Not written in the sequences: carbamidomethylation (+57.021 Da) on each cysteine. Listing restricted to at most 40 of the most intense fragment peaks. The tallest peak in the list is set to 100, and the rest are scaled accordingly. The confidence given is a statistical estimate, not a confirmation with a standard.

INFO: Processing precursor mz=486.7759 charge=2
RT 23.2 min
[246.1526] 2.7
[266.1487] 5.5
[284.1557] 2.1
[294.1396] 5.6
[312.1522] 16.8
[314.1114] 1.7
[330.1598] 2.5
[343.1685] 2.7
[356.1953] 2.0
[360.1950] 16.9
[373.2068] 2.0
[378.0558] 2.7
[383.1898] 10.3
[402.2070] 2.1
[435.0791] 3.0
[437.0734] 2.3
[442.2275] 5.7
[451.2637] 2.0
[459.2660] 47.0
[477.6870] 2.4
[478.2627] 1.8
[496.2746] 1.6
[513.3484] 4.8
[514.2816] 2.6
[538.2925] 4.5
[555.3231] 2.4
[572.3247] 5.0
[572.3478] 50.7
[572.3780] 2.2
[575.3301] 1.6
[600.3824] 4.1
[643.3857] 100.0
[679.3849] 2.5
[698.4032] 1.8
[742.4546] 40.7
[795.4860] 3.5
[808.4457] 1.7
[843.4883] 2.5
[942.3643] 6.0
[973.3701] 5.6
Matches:
#1 ETVAIVNAR	confident, 99%
Intensity explained: 80% | Bond coverage: 7 of 8 | From protein: Imidazolonepropionase related amidohydrolase (CCNA_02051, A0A0H3C8U8) | Precursor neutral mass: 971.537 Da | Peptide ends: one end was not made by the enzyme
Assignments: 246.1526 [y2], 312.1522 [b3-H2O], 330.1598 [b3], 343.1685 [y3-NH3], 360.1950 [y3], 383.1898 [b4-H2O], 442.2275 [y4-NH3], 459.2660 [y4], 478.2627 [precursor-NH3++], 496.2746 [b5-H2O], 514.2816 [b5], 555.3231 [y5-NH3], 572.3478 [y5], 643.3857 [y6], 742.4546 [y7], 843.4883 [y8]

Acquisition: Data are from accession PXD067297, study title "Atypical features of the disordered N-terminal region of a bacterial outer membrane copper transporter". Sample: Caulobacter vibrioides NA1000. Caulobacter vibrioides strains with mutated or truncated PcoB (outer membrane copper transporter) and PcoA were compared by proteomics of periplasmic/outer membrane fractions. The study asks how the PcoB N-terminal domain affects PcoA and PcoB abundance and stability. Conditions of this sample: strain: NA1000; medium: PYE. Protein digestion was performed with trypsin. The mass spectrometer used for acquisition was timsTOF Pro.